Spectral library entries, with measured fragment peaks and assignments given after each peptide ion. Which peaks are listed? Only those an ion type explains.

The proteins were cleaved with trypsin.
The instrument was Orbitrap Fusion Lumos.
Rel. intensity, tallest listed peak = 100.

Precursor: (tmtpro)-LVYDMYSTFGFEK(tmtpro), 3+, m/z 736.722
120.080 25 immonium F
136.075 39 immonium Y
205.096 4 internal FG
221.128 3 internal TF-CO
249.123 4 internal TF
277.117 3 internal FE
279.097 5 internal YD
305.213 8 tag ion
316.128 4 internal GFE-H2O
334.140 2 internal GFE
390.303 5 a1
418.298 17 b1
451.319 40 y1
517.366 27 b2
562.351 5 y2-H2O
580.362 39 y2
680.430 13 b3
727.428 19 y3
784.451 46 y4
795.455 100 b4
898.499 5 a5
926.496 73 b5
931.518 9 y5
1032.569 3 y6
1061.567 4 a6
1089.560 11 b6
1119.599 3 y7
1158.583 10 b7-H2O
1176.595 4 b7
1259.629 7 b8-H2O
Probability correct: 0.99

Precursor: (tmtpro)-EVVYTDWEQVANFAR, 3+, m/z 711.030
136.075 29 immonium Y
159.091 55 immonium W
175.119 11 y1
217.081 3 internal TD
246.155 6 y2
274.119 7 internal DW-CO
302.112 5 internal DW
316.128 4 internal WE
333.155 6 internal ANF
393.224 6 y3
431.155 4 internal DWE
434.256 28 b1
490.238 4 y4-NH3
505.330 9 a2
507.266 17 y4
533.325 66 b2
543.256 4 internal WEQV
561.278 4 y5-NH3
578.302 63 y5
604.398 8 a3
632.394 100 b3
677.371 39 y6
767.460 3 a4
788.405 15 y7-NH3
795.458 32 b4
805.428 47 y7
878.499 4 b5-H2O
896.500 7 b5
916.460 6 y8-H2O
934.473 32 y8
1011.529 67 b6
1120.552 10 y9
1235.582 9 y10
Probability correct: 0.99